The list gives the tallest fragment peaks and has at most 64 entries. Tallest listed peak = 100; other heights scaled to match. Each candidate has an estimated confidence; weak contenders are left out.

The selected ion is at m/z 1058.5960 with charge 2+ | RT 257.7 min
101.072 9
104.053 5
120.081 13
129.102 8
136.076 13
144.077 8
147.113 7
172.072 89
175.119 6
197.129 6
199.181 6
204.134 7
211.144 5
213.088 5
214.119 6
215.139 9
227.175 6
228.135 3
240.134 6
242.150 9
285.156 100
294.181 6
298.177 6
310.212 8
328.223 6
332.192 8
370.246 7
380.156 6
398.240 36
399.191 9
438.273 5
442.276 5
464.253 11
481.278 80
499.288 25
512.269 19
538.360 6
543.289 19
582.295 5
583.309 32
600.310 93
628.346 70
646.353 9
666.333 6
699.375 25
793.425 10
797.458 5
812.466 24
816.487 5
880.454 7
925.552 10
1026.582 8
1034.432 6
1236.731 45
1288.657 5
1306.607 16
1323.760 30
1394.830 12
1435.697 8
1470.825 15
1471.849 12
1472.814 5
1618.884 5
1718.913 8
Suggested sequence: (+43.01)-QIITFFSPLTILVGPNGAGK
Estimated confidence: almost certain, 99%
Chemical formula: C99H158N24O27; Intensity explained: 77%; Cleavages seen: 16 of 19; From protein: DNA repair protein RAD50 (RAD50, Q92878); Location: 23-42; Protein's organism: Homo sapiens; Measured neutral mass: 2115.177 Da
What each peak is: y1 147.113, y2 204.134, y4 332.192, y6 543.289, y7 600.310, y8 699.375, y9 812.466, y10 925.552, y11 1026.582, y13 1236.731, y14 1323.760, y15 1470.825, b1 172.072, b2 285.156, b3 398.240, b4 499.288, b5 646.353, b6 793.425, b7 880.454, y1-18 129.102, b4-18 481.278, b5-18 628.346, a1 144.077, a3 370.246, internal IT-18 197.129, internal II-28 199.181, internal PL 211.144, internal IT 215.139, internal II 227.175, internal SPL 298.177, internal IIT-18 310.212, internal IIT 328.223, internal PLTIL 538.360, immonium Q 101.072, immonium F 120.081

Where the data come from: The sample comes from Homo sapiens. Conditions of this sample: material: cell line; strain: KURAMOCHI. Cleaved with trypsin. Fragmentation was done with HCD.